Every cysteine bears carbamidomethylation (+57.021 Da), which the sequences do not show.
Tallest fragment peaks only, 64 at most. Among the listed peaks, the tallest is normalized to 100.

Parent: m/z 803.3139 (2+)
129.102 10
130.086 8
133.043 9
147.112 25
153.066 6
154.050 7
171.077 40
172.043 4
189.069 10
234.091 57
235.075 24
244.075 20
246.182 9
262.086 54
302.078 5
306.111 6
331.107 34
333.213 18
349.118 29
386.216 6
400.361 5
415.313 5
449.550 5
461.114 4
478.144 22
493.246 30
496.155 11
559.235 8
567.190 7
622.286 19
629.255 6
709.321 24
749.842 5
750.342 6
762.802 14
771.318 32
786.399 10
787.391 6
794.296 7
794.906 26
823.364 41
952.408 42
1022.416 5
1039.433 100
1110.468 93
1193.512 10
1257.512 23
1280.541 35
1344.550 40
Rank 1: CTSM[Oxidation]ASENSECSVK (prob. 99%)
Modifications: oxidation on M4 | Calculated monoisotopic mass: 1604.6117 Da | Backbone bonds with an ion: 12 of 13 | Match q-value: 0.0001 | Protein match: Colipase (CLPS, P04118) | Residues: 56-69 | Organism: Homo sapiens
Annotation:
129.102 10 y_1-H2O
130.086 8 y_1-NH3
133.043 9 a_1
147.112 25 y_1
153.066 6 unassigned
154.050 7 unassigned
171.077 40 unassigned
172.043 4 unassigned
189.069 10 unassigned
234.091 57 a_2
235.075 24 int(SM[Oxidation])
244.075 20 b_2-H2O
246.182 9 y_2
262.086 54 b_2
302.078 5 unassigned
306.111 6 int(SM[Oxidation]A)
331.107 34 b_3-H2O
333.213 18 y_3
349.118 29 b_3
386.216 6 unassigned
400.361 5 unassigned
415.313 5 unassigned
449.550 5 unassigned
461.114 4 unassigned
478.144 22 b_4-H2O
493.246 30 y_4
496.155 11 b_4
559.235 8 unassigned
567.190 7 b_5
622.286 19 y_5
629.255 6 y_11++
709.321 24 y_6
749.842 5 unassigned
750.342 6 unassigned
762.802 14 unassigned
771.318 32 precursor-CH4SO++
786.399 10 unassigned
787.391 6 unassigned
794.296 7 precursor-H2O++
794.906 26 unassigned
823.364 41 y_7
952.408 42 y_8
1022.416 5 y_9-NH3
1039.433 100 y_9
1110.468 93 y_10
1193.512 10 y_11-CH4SO
1257.512 23 y_11
1280.541 35 y_12-CH4SO
1344.550 40 y_12

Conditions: Protein digestion was performed with trypsin.